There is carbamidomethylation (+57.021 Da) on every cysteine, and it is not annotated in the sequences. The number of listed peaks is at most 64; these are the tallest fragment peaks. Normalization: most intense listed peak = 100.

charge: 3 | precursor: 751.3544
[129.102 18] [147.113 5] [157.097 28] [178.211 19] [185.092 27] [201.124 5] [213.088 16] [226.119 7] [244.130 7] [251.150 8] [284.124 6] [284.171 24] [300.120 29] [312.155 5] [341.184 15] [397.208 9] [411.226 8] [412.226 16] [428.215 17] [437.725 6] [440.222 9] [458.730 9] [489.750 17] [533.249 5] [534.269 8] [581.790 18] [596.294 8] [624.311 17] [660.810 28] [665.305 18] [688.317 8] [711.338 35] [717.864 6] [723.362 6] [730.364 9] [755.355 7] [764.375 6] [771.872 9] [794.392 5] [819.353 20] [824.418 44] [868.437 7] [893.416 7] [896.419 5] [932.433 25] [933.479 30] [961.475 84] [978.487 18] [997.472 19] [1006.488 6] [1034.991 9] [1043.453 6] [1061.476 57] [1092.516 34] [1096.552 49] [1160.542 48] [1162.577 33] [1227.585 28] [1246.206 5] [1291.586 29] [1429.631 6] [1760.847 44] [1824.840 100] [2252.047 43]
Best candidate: SPDKPADLHMVEIMEM[Oxidation]QHK
Est. probability: 85%
Close rivals: SPDKPADLHMVEIM[Oxidation]EMQHK (10%)
Positional isomers that this scan does not fully resolve.
Mods: oxidation on M16 | Calculated mass: 2251.0435 Da | Error: -1.0 ppm | Intensity explained: 80% | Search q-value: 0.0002 | Source protein: T-complex protein 1 subunit zeta (LOC113496326, A0A7E5VT10) | Position in protein: 181-199 | Species: Trichoplusia ni
Fragment assignments for the leading candidate:
ion	m/z
y1-H2O	129.102
y1	147.113
a2	157.097
b2	185.092
int PD	213.088
int DK	244.130
int LH	251.150
int PAD	284.124
y2	284.171
b3	300.120
int PDK	341.184
int PADL	397.208
y3	412.226
b4	428.215
int PADLH	534.269
y5-CH4SO	624.311
b12++	660.810
int PADLHM	665.305
y5	688.317
b7	711.338
y6-CH4SO	755.355
y6	819.353
b8	824.418
y7-CH4SO	868.437
y7	932.433
a9	933.479
b9	961.475
y8-CH4SO	997.472
y8-H2O	1043.453
y8	1061.476
b10	1092.516
y9-CH4SO	1096.552
y9	1160.542
y10-CH4SO	1227.585
y10	1291.586
y15-CH4SO	1760.847
y15	1824.840
p	2252.047

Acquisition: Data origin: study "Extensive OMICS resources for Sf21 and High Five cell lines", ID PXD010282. Species listed for the study: Spodoptera frugiperda and Trichoplusia ni. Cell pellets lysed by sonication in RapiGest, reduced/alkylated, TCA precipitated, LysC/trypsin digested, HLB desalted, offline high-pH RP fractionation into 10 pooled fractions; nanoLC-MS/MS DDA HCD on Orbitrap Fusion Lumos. Conditions of this sample: strain: High Five; material: cells; extract: tryptic peptides, high pH reversed-phase prefractionated; method: MaxQuant Andromeda peak list, HCD FTMS. The digest was prepared with trypsin. These are deconvoluted peaks, so an ion of higher charge, the precursor included, can appear at its 1+ m/z.